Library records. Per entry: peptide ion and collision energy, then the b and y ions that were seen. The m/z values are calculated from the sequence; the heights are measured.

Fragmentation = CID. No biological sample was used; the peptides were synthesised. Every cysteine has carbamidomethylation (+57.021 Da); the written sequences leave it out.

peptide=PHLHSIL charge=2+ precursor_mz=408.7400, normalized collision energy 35
132.102 6 y1+
235.119 17 b2+
243.135 3 b4++
245.186 7 y2+
286.651 18 b5++
332.218 3 y3+
343.193 100 b6++
348.203 3 b3+
360.214 9 y6++
469.277 6 y4+
485.262 16 b4+
572.294 19 b5+
582.361 9 y5+
685.378 17 b6+
719.420 3 y6+

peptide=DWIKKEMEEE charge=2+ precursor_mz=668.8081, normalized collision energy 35
277.103 5 y2+
302.114 35 b2+
400.719 2 b6++
406.146 2 y3+
415.198 8 b3+
461.713 2 y7++
466.239 2 b7++
518.255 19 y8++
530.760 2 b8++
537.186 10 y4+
543.293 2 b4+
595.282 23 b9++
611.295 100 y9++
794.324 29 y6+
800.430 8 b6+
922.419 44 y7+
931.471 9 b7+
1035.503 22 y8+
1060.513 12 b8+
1189.556 2 b9+

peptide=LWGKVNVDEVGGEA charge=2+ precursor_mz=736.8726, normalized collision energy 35
219.098 2 y2+
276.119 3 y3+
300.171 20 b2+
333.140 17 y4+
357.192 4 b3+
399.237 2 b7++
432.209 21 y5+
456.751 3 b8++
485.287 12 b4+
521.272 6 b9++
558.780 4 y11++
561.251 12 y6+
570.806 10 b10++
584.355 21 b5+
587.291 26 y12++
599.317 7 b11++
627.828 14 b12++
676.278 51 y7+
680.331 18 y13++
692.349 100 b13++
698.398 81 b6+
775.347 13 y8+
797.467 83 b7+
889.390 16 y9+
912.494 23 b8+
988.458 9 y10+
1041.536 41 b9+
1116.553 4 y11+
1140.605 82 b10+
1173.575 72 y12+
1197.626 18 b11+
1254.648 12 b12+

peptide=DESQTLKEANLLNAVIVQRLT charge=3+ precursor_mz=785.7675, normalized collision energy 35
389.251 10 y3+
517.309 13 y4+
615.304 10 b11++
616.378 23 y5+
671.846 10 b12++
712.933 7 y13++
728.868 3 b13++
729.462 30 y6+
764.386 47 b14++
813.920 50 b15++
828.530 10 y7+
870.462 53 b16++
919.997 33 b17++
984.026 30 b18++
1013.610 7 y9+
1062.076 100 b19++
1118.618 13 b20++